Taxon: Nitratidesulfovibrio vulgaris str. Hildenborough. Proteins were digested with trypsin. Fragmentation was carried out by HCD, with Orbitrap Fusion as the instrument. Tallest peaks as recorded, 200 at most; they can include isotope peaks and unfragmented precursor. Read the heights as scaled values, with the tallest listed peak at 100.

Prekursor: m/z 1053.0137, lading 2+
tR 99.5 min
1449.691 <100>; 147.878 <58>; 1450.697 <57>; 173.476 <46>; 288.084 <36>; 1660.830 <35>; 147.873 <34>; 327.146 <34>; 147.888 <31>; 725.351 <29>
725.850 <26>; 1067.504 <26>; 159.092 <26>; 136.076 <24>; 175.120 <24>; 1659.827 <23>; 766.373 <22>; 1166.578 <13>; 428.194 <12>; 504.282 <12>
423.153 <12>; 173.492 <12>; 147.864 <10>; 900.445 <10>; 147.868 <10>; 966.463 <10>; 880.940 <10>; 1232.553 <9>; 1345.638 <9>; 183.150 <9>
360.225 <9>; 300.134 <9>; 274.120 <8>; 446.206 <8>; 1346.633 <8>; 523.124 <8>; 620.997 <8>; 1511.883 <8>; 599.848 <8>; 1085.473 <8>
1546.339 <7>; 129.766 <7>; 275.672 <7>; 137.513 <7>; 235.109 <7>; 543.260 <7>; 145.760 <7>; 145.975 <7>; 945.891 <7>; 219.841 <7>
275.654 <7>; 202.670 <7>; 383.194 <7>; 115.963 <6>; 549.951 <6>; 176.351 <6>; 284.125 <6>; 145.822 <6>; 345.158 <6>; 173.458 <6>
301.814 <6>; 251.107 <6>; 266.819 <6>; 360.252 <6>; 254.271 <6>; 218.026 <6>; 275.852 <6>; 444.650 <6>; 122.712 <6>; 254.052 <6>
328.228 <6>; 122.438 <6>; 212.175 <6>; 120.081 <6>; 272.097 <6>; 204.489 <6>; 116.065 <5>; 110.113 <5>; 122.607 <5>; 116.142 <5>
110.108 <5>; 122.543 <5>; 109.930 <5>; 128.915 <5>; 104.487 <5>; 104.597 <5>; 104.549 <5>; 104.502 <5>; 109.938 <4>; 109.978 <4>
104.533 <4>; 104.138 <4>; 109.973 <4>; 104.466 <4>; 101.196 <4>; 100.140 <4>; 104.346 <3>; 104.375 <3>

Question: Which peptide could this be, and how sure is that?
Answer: WSATPLPADVTAEFDTLDR
Est. probability: 99%
Competing matches: none

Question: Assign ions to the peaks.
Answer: 175.120 (y_1), 504.282 (y_4), 766.373 (y_6), 966.463 (y_8), 1067.504 (y_9), 1166.578 (y_10), 1449.691 (y_13), 725.351 (y_13^2), 1659.827 (y_15), 880.940 (y_16^2), 274.120 (b_2), 345.158 (b_3), 446.206 (b_4), 543.260 (b_5), 327.146 (b_3-18), 428.194 (b_4-18), 284.125 (internal-PAD), 383.194 (internal-PADV), 120.081 (imm(F)), 159.092 (imm(W)), 725.850 (y_13^2 iso1), 1450.697 (y_13 iso1), 1660.830 (y_15 iso1)

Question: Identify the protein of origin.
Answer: Cysteine--tRNA ligase (cysS, Q72BQ5), residues 334 to 352.

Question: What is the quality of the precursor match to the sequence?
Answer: Against the calculated m/z of 1053.0129, the error is +0.7 ppm.

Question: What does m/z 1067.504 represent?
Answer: The annotation at m/z 1067.504 is y_9, which stands for the last 9 residues (TAEFDTLDR), charge 1+.